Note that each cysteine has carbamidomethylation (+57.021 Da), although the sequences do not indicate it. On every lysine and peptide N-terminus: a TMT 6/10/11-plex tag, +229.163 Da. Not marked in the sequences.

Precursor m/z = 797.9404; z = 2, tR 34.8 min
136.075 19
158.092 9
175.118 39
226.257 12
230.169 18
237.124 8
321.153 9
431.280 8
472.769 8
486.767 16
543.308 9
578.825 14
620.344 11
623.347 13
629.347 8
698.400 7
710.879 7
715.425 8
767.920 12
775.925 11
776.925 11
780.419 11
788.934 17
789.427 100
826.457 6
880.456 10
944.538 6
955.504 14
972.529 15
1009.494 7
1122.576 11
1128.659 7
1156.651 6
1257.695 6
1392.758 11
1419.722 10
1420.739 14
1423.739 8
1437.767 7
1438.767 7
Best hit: SRLEQEIATYR, 0.99
Mods: only the fixed ones; Chemical formula: C66[13C]4H116N19[15N]O22; Error: -0.9 ppm; Bonds covered: 8 of 10; Protein match: Keratin, type I cytoskeletal 19 (KRT19, P08727); Organism: Homo sapiens; Precursor neutral mass: 1593.866 Da; Residues the ladder does not order: S1-R2, Q5-E6
Annotated peaks:
136.075 19 immonium Y
158.092 9 y1-17
175.118 39 y1
226.257 12 ?
230.169 18 tag ion
237.124 8 ?
321.153 9 y2-17
431.280 8 ?
472.769 8 ?
486.767 16 b6^2
543.308 9 b7^2
578.825 14 b8^2
620.344 11 b9-18^2
623.347 13 y5
629.347 8 b9^2
698.400 7 b4-17
710.879 7 b10^2
715.425 8 b4
767.920 12 ?
775.925 11 ?
776.925 11 ?
780.419 11 ?
788.934 17 parent-18^2
789.427 100 parent-17^2
826.457 6 b5-17
880.456 10 y7
944.538 6 a6
955.504 14 b6-17
972.529 15 b6
1009.494 7 y8
1122.576 11 y9
1128.659 7 a8
1156.651 6 b8
1257.695 6 b9
1392.758 11 a10
1419.722 10 ?
1420.739 14 b10
1423.739 8 ?
1437.767 7 ?
1438.767 7 ?

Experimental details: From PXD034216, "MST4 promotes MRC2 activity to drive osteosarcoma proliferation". Species sampled: Homo sapiens. The peptides result from digestion with trypsin. The measurements used Orbitrap Fusion as the mass spectrometer and HCD for fragmentation.